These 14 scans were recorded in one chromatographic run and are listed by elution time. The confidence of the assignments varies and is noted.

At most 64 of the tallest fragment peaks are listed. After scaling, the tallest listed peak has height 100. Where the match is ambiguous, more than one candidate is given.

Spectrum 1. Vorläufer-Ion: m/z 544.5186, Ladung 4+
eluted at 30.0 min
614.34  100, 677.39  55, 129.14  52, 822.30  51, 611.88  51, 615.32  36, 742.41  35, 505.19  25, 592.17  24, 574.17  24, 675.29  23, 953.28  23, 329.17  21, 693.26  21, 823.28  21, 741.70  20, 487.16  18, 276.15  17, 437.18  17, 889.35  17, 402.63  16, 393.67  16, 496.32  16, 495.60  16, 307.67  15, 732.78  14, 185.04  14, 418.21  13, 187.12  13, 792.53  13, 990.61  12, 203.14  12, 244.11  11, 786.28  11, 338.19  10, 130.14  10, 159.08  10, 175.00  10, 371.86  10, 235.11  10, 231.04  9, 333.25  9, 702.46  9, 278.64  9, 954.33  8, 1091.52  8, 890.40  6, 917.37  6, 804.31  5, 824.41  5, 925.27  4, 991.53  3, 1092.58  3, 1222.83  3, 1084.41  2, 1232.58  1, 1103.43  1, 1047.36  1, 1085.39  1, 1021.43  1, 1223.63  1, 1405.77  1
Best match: RSSSSSTEMMTTFKPALSAR
Match confidence: 0.99
PTMs: none
Chemical formula: C89H151N27O32S2
Annotated peaks:
  129.14 a1
  175.00 y1
  244.11 b2
  307.67 y6++
  333.25 y3
  371.86 y7++
  418.21 b4
  487.16 b5-H2O
  505.19 b5
  574.17 b6-H2O
  592.17 b6
  611.88 y11++
  614.34 y6
  615.32 y6 M+1
  675.29 b7-H2O
  677.39 y12++
  693.26 b7
  732.78 y13-H2O++
  741.70 y13++
  742.41 y7
  792.53 y14++
  804.31 b8-H2O
  822.30 b8
  823.28 b8 M+1
  889.35 y8
  890.40 y8 M+1
  925.27 a9
  953.28 b9
  954.33 b9 M+1
  990.61 y9
  991.53 y9 M+1
  1084.41 b10
  1085.39 b10 M+1
  1091.52 y10
  1092.58 y10 M+1

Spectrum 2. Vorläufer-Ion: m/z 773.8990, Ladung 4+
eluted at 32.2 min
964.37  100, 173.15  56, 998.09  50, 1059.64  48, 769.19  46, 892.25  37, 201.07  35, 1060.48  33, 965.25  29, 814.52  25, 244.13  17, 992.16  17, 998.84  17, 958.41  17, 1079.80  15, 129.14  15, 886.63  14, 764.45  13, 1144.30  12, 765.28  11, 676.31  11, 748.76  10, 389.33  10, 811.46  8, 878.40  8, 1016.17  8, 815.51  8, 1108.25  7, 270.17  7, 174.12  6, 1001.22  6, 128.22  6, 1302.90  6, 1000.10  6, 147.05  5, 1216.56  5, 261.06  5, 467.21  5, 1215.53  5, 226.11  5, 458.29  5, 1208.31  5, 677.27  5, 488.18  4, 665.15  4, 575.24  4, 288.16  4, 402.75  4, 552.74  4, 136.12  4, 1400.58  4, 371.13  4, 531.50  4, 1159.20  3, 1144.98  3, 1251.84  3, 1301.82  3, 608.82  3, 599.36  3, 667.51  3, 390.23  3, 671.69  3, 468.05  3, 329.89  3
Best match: DFTSEPRLIVIRSFDVNKPGCEVDDLK
Match confidence: 0.80
Next best: something else - 0.20
Annotated peaks:
  129.14 y1-H2O
  147.05 y1
  488.18 y9++
  878.40 y8
  958.41 y9-NH3
  1059.64 b9 or b18++
  1108.25 b19++

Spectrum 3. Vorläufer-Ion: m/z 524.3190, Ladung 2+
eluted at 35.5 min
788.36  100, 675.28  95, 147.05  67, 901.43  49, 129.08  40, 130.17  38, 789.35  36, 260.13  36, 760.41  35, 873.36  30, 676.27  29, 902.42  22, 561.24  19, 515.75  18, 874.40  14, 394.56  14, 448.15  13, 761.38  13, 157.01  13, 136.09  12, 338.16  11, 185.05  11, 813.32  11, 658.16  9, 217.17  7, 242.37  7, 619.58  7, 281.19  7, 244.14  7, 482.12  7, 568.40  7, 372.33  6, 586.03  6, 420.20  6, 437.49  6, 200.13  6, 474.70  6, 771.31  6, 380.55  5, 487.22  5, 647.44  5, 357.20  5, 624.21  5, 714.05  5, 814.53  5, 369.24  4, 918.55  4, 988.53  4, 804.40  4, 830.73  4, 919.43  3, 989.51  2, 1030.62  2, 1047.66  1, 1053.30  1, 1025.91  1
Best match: RSGFLNLIK
Match confidence: 0.99
PTMs: none
Chemical formula: C48H82N14O12
Annotated peaks:
  129.08 a1
  147.05 y1
  260.13 y2
  338.16 b6++
  420.20 a4
  448.15 b4
  487.22 y4
  561.24 b5
  675.28 b6
  676.27 b6 M+1
  771.31 b7-NH3
  788.36 b7
  789.35 b7 M+1
  804.40 y7
  873.36 y8-H2O or a8
  901.43 b8
  902.42 b8 M+1

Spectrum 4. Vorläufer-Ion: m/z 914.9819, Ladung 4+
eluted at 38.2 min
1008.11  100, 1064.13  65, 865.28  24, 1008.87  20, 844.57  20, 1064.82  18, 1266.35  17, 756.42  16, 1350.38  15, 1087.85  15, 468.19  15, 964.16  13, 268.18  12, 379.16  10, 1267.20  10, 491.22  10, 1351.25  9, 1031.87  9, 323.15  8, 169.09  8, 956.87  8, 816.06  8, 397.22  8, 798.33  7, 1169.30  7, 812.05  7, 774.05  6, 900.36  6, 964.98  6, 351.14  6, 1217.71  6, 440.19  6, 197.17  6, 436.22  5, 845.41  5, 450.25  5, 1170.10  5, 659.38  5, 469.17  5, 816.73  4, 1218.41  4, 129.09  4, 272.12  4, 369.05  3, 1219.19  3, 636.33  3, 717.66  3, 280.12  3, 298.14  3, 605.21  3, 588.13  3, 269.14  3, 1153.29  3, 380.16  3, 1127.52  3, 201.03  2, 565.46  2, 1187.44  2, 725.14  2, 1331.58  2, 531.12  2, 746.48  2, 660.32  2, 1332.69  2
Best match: EAPVAPAPGPAPAPPPGQKPAGEAVAGSGSGVLSRPASEK
Match confidence: 0.90
PTMs: none
Chemical formula: C160H258N46O52
Annotated peaks:
  129.09 y1-H2O
  201.03 b2
  280.12 b3-H2O
  298.14 b3
  379.16 b4-H2O
  380.16 b4-H2O M+1
  397.22 b4
  450.25 b5-H2O
  468.19 b5
  469.17 b5 M+1
  531.12 y5
  565.46 b6
  636.33 b7
  756.42 y7-H2O
  844.57 y27+++
  956.87 y31+++
  964.16 y21++
  1008.11 y33+++
  1031.87 y34+++
  1064.13 y35+++
  1087.85 y36+++
  1169.30 y25++
  1187.44 y12
  1217.71 y26++
  1266.35 y27++
  1331.58 y14
  1332.69 y14 M+1
  1350.38 y29++

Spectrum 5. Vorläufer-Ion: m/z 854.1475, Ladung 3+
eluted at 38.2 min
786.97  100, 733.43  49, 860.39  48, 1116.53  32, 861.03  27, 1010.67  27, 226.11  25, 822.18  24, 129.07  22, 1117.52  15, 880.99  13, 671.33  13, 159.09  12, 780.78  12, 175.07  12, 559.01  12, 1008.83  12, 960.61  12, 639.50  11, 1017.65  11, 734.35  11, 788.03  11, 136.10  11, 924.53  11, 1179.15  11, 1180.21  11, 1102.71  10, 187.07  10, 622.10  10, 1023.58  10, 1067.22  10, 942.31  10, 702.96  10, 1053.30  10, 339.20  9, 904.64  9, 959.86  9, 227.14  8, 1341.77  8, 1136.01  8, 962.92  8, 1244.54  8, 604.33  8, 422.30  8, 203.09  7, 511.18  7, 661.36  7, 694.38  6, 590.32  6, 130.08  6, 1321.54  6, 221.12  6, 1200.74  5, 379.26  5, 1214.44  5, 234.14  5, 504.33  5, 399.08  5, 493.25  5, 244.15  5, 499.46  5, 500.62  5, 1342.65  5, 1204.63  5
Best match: MAPGALTAKPPLAPKPGTTVASGVTAR
Match confidence: 0.99
PTMs: none
Chemical formula: C113H194N32O33S
Annotated peaks:
  175.07 y1
  203.09 b2
  339.20 b4-H2O
  559.01 y12++
  590.32 y6
  661.36 y7
  671.33 y14++
  786.97 y25+++
  860.39 y18++
  924.53 y19++
  959.86 y20++
  1010.67 y21++
  1017.65 b11-H2O
  1067.22 y22++
  1102.71 y23++
  1116.53 y12
  1117.52 y12 M+1
  1244.54 y13
  1341.77 y14
  1342.65 y14 M+1

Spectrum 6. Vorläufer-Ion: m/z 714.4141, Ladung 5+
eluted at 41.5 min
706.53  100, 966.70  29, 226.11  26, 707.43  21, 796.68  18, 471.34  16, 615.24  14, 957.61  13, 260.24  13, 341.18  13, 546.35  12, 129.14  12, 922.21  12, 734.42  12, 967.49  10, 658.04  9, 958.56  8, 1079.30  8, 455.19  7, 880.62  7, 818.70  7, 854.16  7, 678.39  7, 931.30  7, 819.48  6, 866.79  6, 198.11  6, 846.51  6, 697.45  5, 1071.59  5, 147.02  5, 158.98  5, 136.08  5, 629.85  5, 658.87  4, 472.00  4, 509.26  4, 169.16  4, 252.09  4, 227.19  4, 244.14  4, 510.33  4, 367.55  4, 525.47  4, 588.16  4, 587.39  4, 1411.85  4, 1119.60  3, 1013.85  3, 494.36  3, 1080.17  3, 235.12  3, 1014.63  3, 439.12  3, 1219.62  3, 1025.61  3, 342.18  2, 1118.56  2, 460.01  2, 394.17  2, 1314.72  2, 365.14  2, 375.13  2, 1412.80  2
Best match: KPPPLVKQPTLHGPTPATAPQPPVAEALPKPAPPK
Match confidence: 0.90
PTMs: none
Chemical formula: C167H271N43O43
Annotated peaks:
  129.14 y1-H2O
  147.02 y1
  198.11 a2
  226.11 b2
  244.14 y2
  341.18 y3
  394.17 y4-H2O
  460.01 y9++
  509.26 y5
  615.24 b6-NH3 or b18-H2O+++
  658.04 y13++
  706.53 y14++
  734.42 y7
  796.68 b15++
  880.62 b17++
  922.21 b18-H2O++
  957.61 b19-H2O++ or a9
  966.70 b19++
  1314.72 y13
  1411.85 y14
  1412.80 y14 M+1

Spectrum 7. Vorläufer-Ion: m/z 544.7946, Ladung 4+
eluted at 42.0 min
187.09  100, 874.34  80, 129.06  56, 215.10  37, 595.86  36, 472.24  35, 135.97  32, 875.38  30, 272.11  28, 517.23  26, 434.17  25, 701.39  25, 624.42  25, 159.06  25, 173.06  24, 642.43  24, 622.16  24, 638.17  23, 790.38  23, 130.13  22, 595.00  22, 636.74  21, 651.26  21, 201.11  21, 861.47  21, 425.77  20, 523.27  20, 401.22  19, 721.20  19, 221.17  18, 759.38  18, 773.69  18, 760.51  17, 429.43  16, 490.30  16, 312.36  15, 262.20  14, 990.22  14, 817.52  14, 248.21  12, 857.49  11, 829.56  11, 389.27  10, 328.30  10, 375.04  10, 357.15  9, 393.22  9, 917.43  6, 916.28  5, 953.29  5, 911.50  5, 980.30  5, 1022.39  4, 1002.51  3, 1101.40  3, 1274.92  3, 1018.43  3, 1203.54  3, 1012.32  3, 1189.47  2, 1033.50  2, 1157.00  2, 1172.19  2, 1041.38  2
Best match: unidentified

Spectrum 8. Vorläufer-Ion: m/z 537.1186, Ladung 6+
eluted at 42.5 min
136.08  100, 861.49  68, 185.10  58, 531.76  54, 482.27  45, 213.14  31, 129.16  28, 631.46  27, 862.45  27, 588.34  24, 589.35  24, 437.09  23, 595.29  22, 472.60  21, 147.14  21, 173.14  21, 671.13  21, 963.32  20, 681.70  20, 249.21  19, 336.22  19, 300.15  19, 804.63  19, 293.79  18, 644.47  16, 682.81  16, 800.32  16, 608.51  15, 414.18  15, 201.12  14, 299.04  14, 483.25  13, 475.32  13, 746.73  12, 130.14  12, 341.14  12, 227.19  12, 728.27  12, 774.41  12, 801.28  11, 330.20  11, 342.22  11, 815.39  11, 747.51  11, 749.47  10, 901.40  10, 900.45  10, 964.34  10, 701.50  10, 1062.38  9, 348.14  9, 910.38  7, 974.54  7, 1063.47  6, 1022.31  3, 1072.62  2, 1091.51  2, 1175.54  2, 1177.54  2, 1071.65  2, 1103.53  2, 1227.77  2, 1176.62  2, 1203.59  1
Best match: YLHSLNIVHRDIKPENLLVYEHQDGSK
Match confidence: 0.90
PTMs: none
Chemical formula: C144H225N41O43
Annotated peaks:
  136.08 imm. Y
  147.14 y1
  249.21 a2
  336.22 y6++
  414.18 b3
  482.27 y8++
  531.76 y9++
  588.34 y10++
  671.13 y6
  728.27 b6
  800.32 y7
  815.39 y14++
  963.32 y8
  964.34 y8 M+1
  1022.31 b17++
  1062.38 y9
  1063.47 y9 M+1
  1175.54 y10
  1176.62 y10 M+1

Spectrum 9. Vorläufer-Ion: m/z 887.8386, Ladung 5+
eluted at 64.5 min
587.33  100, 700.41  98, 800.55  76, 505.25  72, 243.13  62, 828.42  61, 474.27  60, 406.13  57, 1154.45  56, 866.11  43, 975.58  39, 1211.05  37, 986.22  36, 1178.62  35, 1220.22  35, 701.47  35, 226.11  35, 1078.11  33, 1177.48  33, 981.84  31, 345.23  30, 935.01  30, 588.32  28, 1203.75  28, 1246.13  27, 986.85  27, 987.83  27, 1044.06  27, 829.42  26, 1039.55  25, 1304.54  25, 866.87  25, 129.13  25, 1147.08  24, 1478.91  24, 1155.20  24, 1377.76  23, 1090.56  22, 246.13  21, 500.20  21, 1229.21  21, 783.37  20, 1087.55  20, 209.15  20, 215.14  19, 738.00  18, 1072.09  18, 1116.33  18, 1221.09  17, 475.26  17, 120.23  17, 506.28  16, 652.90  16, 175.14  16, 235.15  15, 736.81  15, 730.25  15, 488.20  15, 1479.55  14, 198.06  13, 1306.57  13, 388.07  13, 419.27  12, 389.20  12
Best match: NKYVPQQDALEDRIMEFHHSHVGQTPAESDFQLLEVAR
Match confidence: 0.99
PTMs: none
Chemical formula: C194H296N56O62S
Annotated peaks:
  175.14 y1
  215.14 a2
  226.11 b2-NH3
  243.13 b2
  246.13 y2
  345.23 y3
  406.13 b3
  474.27 y4
  475.26 y4 M+1
  488.20 b4-NH3 or y8++
  505.25 b4
  506.28 b4 M+1
  587.33 y5
  588.32 y5 M+1
  700.41 y6
  701.47 y6 M+1
  730.25 b6
  738.00 y13++
  828.42 y7
  829.42 y7 M+1
  975.58 y8
  1039.55 b17++
  1044.06 b27+++
  1090.56 y9
  1154.45 b30+++
  1177.48 y10
  1211.05 b20-H2O++
  1220.22 b20++
  1246.13 b32+++
  1306.57 y11
  1377.76 y12

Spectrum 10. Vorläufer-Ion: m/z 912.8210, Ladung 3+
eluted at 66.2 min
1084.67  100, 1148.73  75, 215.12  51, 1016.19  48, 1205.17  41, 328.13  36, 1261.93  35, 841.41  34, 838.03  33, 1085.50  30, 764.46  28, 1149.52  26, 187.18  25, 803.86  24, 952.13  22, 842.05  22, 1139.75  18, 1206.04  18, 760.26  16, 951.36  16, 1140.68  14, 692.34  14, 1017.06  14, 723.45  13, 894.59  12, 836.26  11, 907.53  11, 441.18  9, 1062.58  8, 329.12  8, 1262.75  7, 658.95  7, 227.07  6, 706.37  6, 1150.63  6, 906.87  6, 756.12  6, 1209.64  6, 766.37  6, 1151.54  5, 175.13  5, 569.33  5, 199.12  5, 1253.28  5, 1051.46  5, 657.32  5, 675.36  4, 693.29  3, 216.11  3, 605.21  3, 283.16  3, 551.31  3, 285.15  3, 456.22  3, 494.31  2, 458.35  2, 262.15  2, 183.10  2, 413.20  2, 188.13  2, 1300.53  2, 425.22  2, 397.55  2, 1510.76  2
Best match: TIIIQHENIFPNPRELEGPIYSR
Match confidence: 0.99
PTMs: none
Chemical formula: C124H194N34O36
Annotated peaks:
  175.13 y1
  187.18 a2
  215.12 b2
  262.15 y2
  328.13 b3
  425.22 y3
  441.18 b4
  551.31 b5-H2O
  569.33 b5
  658.95 y11++
  675.36 y6-NH3
  692.34 y6
  693.29 y6 M+1
  706.37 b6
  723.45 y18+++
  760.26 y19-H2O+++
  764.46 y13++
  803.86 y20+++
  838.03 y14++
  841.41 y21+++
  894.59 y15++
  906.87 precursor-H2O+++
  951.36 y16++
  1016.19 y17++
  1051.46 b18++
  1062.58 b9
  1084.67 y18++
  1139.75 y19-H2O++
  1148.73 y19++
  1205.17 y20++
  1209.64 b10
  1261.93 y21++
  1510.76 y13-NH3

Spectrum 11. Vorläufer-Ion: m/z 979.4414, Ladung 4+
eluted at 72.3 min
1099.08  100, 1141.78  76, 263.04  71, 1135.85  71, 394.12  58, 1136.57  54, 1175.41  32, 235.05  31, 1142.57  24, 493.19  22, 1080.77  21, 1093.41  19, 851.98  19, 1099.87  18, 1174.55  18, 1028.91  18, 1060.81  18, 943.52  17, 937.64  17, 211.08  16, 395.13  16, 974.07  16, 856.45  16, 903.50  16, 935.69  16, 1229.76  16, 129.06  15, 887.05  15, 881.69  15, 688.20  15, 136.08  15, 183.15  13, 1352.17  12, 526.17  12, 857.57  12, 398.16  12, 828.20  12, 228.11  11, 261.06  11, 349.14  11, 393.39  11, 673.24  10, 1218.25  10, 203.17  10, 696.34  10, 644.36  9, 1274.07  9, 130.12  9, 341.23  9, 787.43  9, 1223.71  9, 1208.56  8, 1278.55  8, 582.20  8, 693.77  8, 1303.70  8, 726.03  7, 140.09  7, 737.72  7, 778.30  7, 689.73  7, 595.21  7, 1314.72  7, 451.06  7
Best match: DFMVQGGDFSEGNGRGGESIYGGFFEDESFAVKHNK
Match confidence: 0.90
PTMs: none
Chemical formula: C172H244N46O58S
Annotated peaks:
  129.06 y1-H2O
  136.08 imm. Y
  235.05 a2
  261.06 y2
  263.04 b2
  394.12 b3
  395.13 b3 M+1
  398.16 y3
  493.19 b4
  526.17 y4
  696.34 y6
  726.03 y12++
  828.20 b16++ or y14++
  856.45 b17++ or y15++
  1099.08 y31+++
  1141.78 y32+++
  1174.55 y10
  1218.25 y34+++
  1303.70 y11

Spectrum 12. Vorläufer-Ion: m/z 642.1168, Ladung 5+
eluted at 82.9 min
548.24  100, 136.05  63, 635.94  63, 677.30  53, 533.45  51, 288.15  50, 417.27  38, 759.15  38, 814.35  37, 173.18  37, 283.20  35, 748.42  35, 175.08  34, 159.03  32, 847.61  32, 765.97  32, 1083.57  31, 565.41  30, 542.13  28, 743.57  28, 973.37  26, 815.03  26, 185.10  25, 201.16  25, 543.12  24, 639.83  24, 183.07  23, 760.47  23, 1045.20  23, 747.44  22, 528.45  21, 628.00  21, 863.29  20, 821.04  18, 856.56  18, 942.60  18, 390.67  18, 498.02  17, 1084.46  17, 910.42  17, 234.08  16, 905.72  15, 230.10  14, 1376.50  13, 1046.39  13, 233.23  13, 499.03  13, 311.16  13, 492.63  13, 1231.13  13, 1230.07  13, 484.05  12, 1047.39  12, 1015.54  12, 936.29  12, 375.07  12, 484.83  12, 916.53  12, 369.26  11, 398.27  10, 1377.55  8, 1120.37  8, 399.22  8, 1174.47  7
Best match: QEKRPLFLAPDFDRWLDESDAEMELR
Match confidence: 0.90
PTMs: none
Chemical formula: C142H216N38O45S
Annotated peaks:
  159.03 imm. W
  175.08 y1
  230.10 a2
  288.15 y2
  417.27 y3
  542.13 b4 or b9++
  548.24 y4
  677.30 y5
  748.42 y6
  863.29 y7
  1083.57 b9
  1084.46 b9 M+1
  1230.07 b20++

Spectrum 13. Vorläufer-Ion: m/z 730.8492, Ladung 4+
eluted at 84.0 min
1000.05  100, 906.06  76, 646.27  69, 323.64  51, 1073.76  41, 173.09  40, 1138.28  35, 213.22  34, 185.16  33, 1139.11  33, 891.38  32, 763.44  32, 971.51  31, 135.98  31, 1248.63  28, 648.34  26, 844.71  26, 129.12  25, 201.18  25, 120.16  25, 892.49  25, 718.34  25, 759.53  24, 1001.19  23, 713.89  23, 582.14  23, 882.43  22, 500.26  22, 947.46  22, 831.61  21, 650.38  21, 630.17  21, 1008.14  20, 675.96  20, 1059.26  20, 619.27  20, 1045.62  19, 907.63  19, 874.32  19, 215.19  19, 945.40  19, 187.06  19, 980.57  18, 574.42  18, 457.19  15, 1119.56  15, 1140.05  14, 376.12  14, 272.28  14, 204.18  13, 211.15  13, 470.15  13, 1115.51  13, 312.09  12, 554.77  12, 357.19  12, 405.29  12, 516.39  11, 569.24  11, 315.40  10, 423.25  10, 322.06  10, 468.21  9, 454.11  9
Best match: RVTYVVLDEADRMFDMGFEPQVM[Oxidation]R
Match confidence: 0.90
PTMs: oxidation on M23
Chemical formula: C127H198N34O39S3
Annotated peaks:
  120.16 imm. F
  135.98 imm. Y
  211.15 y3++
  322.06 y2
  323.64 y5++
  357.19 b3
  619.27 b5
  646.27 y5
  718.34 b6
  831.61 b7
  906.06 b15++
  971.51 b16++
  1000.05 b17++
  1045.62 y17++
  1073.76 b18++
  1138.28 b19++

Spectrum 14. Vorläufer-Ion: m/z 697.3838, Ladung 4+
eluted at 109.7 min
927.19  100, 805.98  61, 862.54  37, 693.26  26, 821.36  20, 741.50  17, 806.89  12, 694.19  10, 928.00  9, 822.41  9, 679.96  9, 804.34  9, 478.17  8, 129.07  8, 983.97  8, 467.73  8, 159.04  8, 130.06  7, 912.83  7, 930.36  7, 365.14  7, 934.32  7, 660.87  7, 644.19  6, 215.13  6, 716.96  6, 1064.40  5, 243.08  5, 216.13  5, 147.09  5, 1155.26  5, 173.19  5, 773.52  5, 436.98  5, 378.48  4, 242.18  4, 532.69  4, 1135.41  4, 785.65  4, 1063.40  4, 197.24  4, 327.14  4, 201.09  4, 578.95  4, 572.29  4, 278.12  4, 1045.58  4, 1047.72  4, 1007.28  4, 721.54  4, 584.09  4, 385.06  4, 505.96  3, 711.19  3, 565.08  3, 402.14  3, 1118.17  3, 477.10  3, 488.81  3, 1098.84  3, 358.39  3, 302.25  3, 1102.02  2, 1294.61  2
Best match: SEVTELRRVLQGLEIELQSQLSMK
Match confidence: 0.90
PTMs: none
Chemical formula: C119H208N34O40S
Annotated peaks:
  129.07 y1-H2O
  147.09 y1
  278.12 y2
  365.14 y3
  467.73 y8++
  478.17 y4
  693.26 y6
  694.19 y6 M+1
  741.50 b13++
  804.34 y7-NH3
  805.98 b14++
  821.36 y7
  822.41 y7 M+1
  862.54 b15++
  927.19 b16++
  1047.72 b18++
  1063.40 y9
  1155.26 b20++
  1294.61 b11-NH3

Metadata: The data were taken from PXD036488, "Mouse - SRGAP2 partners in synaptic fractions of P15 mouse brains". Organism(s): Mus musculus. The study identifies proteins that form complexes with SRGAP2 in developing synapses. The sample: strain: Swiss; material: brain synaptic membrane fraction; time: postnatal day 15; extract: co-immunoprecipitation, on-bead tryptic digest. For digestion, trypsin was used. Fragmentation was carried out by HCD, with Orbitrap Fusion as the instrument. Fragment tolerance: 0.5 m/z.